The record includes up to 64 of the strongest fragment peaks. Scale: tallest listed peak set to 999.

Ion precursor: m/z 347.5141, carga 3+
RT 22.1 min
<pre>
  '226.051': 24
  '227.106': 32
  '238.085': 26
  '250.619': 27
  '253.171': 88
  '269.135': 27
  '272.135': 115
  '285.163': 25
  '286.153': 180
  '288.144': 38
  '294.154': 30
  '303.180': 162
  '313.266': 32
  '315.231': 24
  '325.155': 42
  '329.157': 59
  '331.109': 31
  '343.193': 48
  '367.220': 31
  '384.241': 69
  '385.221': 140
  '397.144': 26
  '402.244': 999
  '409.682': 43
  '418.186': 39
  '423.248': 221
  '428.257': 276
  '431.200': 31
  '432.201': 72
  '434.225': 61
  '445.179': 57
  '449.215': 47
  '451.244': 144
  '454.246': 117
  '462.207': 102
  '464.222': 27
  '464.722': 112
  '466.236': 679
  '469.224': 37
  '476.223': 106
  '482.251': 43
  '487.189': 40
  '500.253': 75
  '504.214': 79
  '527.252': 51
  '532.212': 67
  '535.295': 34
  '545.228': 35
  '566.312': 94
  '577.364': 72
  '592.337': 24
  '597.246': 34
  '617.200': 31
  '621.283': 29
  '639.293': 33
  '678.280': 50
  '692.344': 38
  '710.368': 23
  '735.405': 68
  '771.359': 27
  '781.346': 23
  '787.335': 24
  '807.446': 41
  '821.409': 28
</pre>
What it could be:
* IRDW[Trp->Kynurenin]YQR | very likely
Error: +0.5 ppm; Share of listed intensity explained: 25%; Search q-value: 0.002; Observed mass: 1039.520 Da; Residues whose order the peaks leave open: R2-D3, Q6-R7
Fragment assignments: {"y2": 303.180, "y3": 466.236, "y6²⁺": 464.222, "b3": 385.221, "y2-NH3": 286.153, "y3-NH3": 449.215, "y4-NH3": 639.293, "internal RDW[Trp->Kynurenin]": 462.207}

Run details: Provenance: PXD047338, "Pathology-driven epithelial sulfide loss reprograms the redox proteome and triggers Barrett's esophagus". Organism: Homo sapiens. Recorded for this sample: material: esophageal biopsy. Cleaved with trypsin. Instrument for these spectra: timsTOF Pro 2.